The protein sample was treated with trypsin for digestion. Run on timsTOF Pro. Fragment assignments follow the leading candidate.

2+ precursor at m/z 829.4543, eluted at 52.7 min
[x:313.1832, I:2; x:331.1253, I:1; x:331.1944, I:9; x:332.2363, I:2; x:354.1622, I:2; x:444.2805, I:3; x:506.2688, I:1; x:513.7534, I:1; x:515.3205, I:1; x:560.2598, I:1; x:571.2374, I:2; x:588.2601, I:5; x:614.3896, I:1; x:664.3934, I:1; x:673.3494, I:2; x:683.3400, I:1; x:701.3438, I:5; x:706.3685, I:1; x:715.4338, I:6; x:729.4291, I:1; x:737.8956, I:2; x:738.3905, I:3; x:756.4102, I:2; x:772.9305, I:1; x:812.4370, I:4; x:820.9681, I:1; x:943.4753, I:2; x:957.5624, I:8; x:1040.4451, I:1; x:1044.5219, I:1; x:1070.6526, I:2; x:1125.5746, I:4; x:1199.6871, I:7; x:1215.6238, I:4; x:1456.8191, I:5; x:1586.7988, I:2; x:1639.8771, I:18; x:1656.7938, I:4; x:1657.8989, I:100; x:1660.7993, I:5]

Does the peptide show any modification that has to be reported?
None to report.

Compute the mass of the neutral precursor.
1656.894 Da, which is the difference m/z − 1.00728 multiplied by 2.

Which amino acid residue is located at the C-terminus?
K, lysine.

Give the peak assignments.
331.19: y3 +PSK; 444.28: y4 +L; 515.32: y5 +A; 614.39: y6 +V; 715.43: y7 +T; 957.56: y9 +EL; 1070.65: y10 +I; 1199.69: y11 +E; 664.39: y12++ +K; 1456.82: y13 +E; 331.13: b3 +NSE; 588.26: b5 +KE; 701.34: b6 +I; 943.48: b8 +EL; 1044.52: b9 +T; 756.41: b14++; 313.18: y3-H2O; 571.24: b5-NH3; 683.34: b6-H2O; 513.75: b9-H2O++; 1125.57: b10-H2O; 673.35: a6; 1657.90: parent

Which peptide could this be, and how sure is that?
  NSEKEIELTVALPSK, probability 99%

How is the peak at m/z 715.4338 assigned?
m/z 715.4338, ion y7, the last 7 residues (TVALPSK), charge 1+.

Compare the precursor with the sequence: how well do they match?
That is an error of +0.4 ppm, since the calculated m/z is 829.4540.

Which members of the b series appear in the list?
b3, b5, b6, b8, b9 and b14.